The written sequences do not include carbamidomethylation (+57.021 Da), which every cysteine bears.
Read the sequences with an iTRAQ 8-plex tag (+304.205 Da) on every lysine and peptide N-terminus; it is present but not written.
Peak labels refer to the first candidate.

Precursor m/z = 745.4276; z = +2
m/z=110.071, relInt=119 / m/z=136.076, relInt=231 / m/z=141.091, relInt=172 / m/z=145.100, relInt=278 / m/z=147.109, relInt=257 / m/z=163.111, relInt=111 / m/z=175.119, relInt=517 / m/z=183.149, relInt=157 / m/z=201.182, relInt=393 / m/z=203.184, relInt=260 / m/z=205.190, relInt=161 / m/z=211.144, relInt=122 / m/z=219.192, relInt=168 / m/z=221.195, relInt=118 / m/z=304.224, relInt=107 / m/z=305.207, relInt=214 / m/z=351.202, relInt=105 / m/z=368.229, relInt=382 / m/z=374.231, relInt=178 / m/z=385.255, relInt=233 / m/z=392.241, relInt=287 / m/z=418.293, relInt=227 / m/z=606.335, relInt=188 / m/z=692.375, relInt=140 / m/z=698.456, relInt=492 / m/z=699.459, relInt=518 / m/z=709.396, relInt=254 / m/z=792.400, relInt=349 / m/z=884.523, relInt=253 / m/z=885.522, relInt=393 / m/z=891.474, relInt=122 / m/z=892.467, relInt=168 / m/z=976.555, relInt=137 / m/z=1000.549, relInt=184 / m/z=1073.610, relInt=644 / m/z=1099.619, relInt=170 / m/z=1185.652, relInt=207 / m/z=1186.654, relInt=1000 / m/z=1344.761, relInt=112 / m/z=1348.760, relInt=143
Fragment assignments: 175.12 y1 +R, 385.26 y3 +PI, 698.46 y6 +VLT, 884.52 y8 +AD, 392.24 b1 +S, 606.34 b3 +VD, 792.40 b5 +AD, 891.47 b6 +V, 368.23 y3-NH3
Top candidate: SVDADVLTPIR
Posterior probability: 0.99
PTMs: only the fixed ones | Elemental formula: C58[13C]7H112N17[15N]O21 | Mass error: -3.2 ppm | Explained intensity: 28% | Neutral mass: 1488.841 Da

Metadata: Sample from Capra hircus. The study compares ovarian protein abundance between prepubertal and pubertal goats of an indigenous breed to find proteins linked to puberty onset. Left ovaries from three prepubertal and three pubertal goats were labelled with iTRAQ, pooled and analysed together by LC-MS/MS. Experimental condition: strain: Anhui white goat; material: ovary; itraq mix: prepubertal and pubertal ovaries. The proteins had been digested by trypsin. Note that the instrument was Q Exactive HF.